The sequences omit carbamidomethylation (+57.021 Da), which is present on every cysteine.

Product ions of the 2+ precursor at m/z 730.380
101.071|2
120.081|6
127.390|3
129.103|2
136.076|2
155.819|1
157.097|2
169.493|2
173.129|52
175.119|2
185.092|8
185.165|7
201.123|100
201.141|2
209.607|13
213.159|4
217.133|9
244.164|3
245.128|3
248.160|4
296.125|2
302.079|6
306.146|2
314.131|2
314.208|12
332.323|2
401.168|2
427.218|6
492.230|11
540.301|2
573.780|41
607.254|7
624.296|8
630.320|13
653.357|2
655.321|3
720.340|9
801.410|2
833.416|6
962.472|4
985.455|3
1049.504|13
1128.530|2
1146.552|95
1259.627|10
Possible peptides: {"TVIPSELLDDETK": "99%"}
Calculated mass: 1458.7454 Da | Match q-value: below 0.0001 | From protein: S-adenosylmethionine synthase (metK, A0A3Q8CXU8) | Species: Liquorilactobacillus hordei | Order not shown by the fragments: T1-V2, D10-E11, T12-K13
Identified fragments:
129.103 → y1-H2O
157.097 → internal PS-CO
173.129 → a2
185.092 → internal PS
185.165 → internal VI-CO
201.123 → b2
213.159 → internal VI
248.160 → y2
314.208 → b3
427.218 → internal IPSE
492.230 → y4
540.301 → internal PSELL
573.780 → y10++
607.254 → y5
630.320 → y11++
720.340 → y6
833.416 → y7
962.472 → y8
1049.504 → y9
1128.530 → y10-H2O
1146.552 → y10
1259.627 → y11

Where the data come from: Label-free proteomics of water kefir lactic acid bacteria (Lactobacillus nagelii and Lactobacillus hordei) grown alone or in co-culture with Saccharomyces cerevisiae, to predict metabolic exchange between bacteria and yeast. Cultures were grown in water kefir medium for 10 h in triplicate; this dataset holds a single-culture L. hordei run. enzyme=trypsin. Which instrument and fragmentation? Q Exactive HF and HCD.